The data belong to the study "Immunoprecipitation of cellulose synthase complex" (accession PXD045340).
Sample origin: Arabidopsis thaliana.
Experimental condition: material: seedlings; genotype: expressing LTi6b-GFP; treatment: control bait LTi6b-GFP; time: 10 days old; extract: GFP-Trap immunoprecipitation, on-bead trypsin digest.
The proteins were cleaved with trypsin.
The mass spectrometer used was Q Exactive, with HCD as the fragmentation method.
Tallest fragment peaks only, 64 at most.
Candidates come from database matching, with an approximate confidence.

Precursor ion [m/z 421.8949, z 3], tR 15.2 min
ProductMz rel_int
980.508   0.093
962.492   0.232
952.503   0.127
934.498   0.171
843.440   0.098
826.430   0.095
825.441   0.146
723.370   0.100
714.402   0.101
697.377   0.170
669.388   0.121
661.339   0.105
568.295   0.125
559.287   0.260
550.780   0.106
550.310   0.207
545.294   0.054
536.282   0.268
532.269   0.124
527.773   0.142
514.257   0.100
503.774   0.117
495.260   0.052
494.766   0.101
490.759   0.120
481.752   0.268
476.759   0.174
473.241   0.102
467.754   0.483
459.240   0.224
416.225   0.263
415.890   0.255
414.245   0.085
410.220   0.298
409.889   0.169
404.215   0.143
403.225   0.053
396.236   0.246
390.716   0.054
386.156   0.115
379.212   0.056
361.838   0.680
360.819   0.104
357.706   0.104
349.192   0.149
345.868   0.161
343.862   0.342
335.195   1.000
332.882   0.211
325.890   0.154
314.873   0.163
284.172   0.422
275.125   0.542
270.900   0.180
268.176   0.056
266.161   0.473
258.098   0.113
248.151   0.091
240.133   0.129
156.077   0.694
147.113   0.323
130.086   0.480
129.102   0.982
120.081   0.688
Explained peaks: y1 = 147.113; y2 = 284.172; y8^2+ = 503.774; b3 = 414.245; b7 = 843.440; b8 = 980.508; b8^2+ = 490.759; b9^2+ = 559.287; y1-18 = 129.102; y1-17 = 130.086; y2-18 = 266.161; y4-17 = 532.269; y8-17^2+ = 495.260; b2-18 = 240.133; b3-18 = 396.236; b5-18 = 550.310; b6-18 = 697.377; b6-18^2+ = 349.192; b7-18 = 825.441; b7-17 = 826.430; b8-18 = 962.492; b8-18^2+ = 481.752; b9-17^2+ = 550.780; precursor-18^3+ = 415.890; precursor-17^3+ = 416.225; Imm-F = 120.081
Potential peptides:
- EKRPGFQHHK (confidence 0.98)
Formula: C56H86N20O14; Monoisotopic mass: 1262.6632 Da; Mass error: -0.3 ppm; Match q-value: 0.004; Measured neutral mass: 1262.663 Da; Stretches of unproven order: E1-K2, P4-Q7